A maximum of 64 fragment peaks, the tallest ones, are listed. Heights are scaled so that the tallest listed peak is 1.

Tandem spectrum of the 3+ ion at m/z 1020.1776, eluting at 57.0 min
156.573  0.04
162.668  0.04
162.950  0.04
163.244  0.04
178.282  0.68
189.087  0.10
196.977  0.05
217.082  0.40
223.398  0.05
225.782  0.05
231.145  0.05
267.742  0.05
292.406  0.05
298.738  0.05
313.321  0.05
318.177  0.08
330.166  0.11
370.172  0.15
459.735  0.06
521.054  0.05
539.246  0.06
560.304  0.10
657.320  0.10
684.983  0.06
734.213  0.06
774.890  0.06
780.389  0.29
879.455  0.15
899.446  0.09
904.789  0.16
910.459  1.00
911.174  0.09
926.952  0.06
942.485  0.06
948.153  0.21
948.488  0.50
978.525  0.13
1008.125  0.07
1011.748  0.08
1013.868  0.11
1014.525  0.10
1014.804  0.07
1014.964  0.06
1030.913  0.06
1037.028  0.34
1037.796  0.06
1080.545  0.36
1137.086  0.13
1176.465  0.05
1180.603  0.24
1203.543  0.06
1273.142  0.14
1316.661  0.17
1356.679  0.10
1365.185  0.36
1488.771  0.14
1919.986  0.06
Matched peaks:
- 189.087: a(2)
- 217.082: b(2)
- 318.177: y(3)
- 330.166: b(3)
- 370.172: internal-PSGQ
- 560.304: y(5)
- 780.389: y(7)
- 879.455: y(8)
- 899.446: b(9)
- 910.459: y(26)+++
- 926.952: b(18)++
- 948.153: y(27)+++
- 948.488: y(27)+++ M+1
- 978.525: y(9)
- 1037.028: y(19)++
- 1080.545: y(20)++
- 1137.086: y(21)++
- 1180.603: y(22)++
- 1273.142: y(24)++
- 1316.661: y(25)++
- 1356.679: y(26)-NH3++
- 1365.185: y(26)++
- 1488.771: y(14)
Rank 1: SELPSGQSLSPETEKPNALDVVGYIENGK
Confidence in the match: secure, 99%
Competing matches: none
Monoisotopic mass: 3057.5142 Da
Explained intensity: 66%
Backbone bonds with an ion: 15 of 28
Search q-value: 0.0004
Observed mass: 3057.511 Da

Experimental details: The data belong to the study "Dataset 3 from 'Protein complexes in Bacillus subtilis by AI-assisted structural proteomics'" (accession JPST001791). The analysed material came from Bacillus subtilis subsp. subtilis str. 168. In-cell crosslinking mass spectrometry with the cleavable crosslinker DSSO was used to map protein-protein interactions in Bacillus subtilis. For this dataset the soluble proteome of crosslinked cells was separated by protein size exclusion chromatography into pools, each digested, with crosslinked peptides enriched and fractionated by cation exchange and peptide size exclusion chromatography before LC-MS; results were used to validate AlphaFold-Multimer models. The sample: strain: 168; material: cells, soluble proteome; treatment: in-cell crosslinking with DSSO; extract: crosslinked peptides enriched by cation exchange and size exclusion chromatography. The digestion used trypsin. MS/MS acquired on Orbitrap Fusion Lumos.